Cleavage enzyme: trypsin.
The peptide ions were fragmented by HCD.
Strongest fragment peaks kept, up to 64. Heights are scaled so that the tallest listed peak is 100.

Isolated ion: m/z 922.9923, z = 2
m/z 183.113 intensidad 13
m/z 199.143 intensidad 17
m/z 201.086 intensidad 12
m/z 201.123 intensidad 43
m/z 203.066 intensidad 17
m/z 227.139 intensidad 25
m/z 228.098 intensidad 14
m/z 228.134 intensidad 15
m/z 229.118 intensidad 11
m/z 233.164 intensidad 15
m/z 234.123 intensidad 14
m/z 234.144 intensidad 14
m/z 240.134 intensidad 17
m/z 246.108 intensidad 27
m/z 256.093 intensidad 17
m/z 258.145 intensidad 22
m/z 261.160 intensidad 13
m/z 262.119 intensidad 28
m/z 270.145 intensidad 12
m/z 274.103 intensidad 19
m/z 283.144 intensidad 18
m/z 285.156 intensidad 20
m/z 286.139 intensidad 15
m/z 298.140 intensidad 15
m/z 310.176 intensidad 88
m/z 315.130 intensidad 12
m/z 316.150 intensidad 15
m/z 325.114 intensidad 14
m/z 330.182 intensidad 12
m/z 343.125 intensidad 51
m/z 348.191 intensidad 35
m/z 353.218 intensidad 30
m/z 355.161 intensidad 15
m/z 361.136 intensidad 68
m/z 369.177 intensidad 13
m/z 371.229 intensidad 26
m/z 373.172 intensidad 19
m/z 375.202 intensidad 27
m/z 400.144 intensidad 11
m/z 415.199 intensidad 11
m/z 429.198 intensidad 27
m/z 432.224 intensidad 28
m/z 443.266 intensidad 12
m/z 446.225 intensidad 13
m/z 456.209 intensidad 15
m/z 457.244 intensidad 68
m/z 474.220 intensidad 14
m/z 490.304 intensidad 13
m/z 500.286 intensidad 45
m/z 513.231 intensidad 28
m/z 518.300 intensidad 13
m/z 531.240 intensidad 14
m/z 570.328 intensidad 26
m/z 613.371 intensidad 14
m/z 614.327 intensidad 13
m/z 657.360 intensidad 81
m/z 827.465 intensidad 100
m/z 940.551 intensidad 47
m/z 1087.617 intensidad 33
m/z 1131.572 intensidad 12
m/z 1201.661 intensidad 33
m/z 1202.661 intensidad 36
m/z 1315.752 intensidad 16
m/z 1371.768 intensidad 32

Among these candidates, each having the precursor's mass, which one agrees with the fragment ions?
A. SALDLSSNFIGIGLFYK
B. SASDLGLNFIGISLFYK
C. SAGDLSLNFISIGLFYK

B fits best. Matched fragment ions of the b and y series: 3 for A, 13 for B and 8 for C.

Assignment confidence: 99%
Fragment ions: 310.176 y(2) | 457.244 y(3) | 570.328 y(4) | 657.360 y(5) | 827.465 y(7) | 940.551 y(8) | 1087.617 y(9) | 1201.661 y(10) | 1371.768 y(12) | 246.108 b(3) | 361.136 b(4) | 474.220 b(5) | 531.240 b(6) | 228.098 b(3)-H2O | 343.125 b(4)-H2O | 456.209 b(5)-H2O | 513.231 b(6)-H2O | 446.225 a(5) | 183.113 internal IS-H2O | 201.123 internal IS | 203.066 internal SD | 228.134 internal LN | 229.118 internal DL | 233.164 internal FI-CO | 234.123 internal NF-CO | 240.134 internal GIS-H2O | 256.093 internal ASD-H2O | 258.145 internal GIS | 261.160 internal FI | 262.119 internal NF | 274.103 internal ASD | 285.156 internal GLN | 286.139 internal DLG | 298.140 internal SDL-H2O | 316.150 internal SDL | 330.182 internal SLF-H2O | 348.191 internal SLF | 371.229 internal IGIS | 373.172 internal SDLG | 375.202 internal LNF | 432.224 internal GLNF | 1202.661 y(10) 13C